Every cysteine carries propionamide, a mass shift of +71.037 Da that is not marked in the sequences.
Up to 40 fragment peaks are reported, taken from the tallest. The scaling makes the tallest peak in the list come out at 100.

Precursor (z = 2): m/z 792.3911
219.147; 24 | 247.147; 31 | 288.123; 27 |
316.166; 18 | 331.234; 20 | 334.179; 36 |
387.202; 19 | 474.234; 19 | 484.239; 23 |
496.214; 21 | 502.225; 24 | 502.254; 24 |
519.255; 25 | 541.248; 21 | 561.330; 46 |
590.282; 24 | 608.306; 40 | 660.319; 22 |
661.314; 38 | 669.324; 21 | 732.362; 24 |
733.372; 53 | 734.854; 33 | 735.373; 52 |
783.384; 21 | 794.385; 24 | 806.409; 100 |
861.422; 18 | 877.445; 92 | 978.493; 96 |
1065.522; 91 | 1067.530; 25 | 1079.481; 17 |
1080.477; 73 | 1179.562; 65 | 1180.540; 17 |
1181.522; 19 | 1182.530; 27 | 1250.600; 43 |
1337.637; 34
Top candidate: VFSANSTAACTELAK (very strong)
Formula: C67H110N18O24S; Mass error: +1.0 ppm; Bond coverage: 10 of 14; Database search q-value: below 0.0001
Marked peaks: y7 (806.409), y9 (978.493), y8 (877.445), y10 (1065.522), y11 (1179.562), y6 (735.373), y5 (561.330), y12 (1250.600), b3 (334.179), y13 (1337.637), b2 (247.147), b5 (519.255), y11²⁺ (590.282), a2 (219.147), b5-NH3 (502.225), y13-H2O²⁺ (660.319), y13²⁺ (669.324), precursor-H2O²⁺ (783.384), y3 (331.234), b4-H2O (387.202), b3-H2O (316.166)

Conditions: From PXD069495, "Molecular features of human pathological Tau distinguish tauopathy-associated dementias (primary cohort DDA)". Organism(s): Homo sapiens. Sample details: material: cerebral cortex; clinical group: Alzheimer disease; extract: sarkosyl-insoluble fraction. Enzymatic digestion was performed using trypsin. Acquired on timsTOF Pro.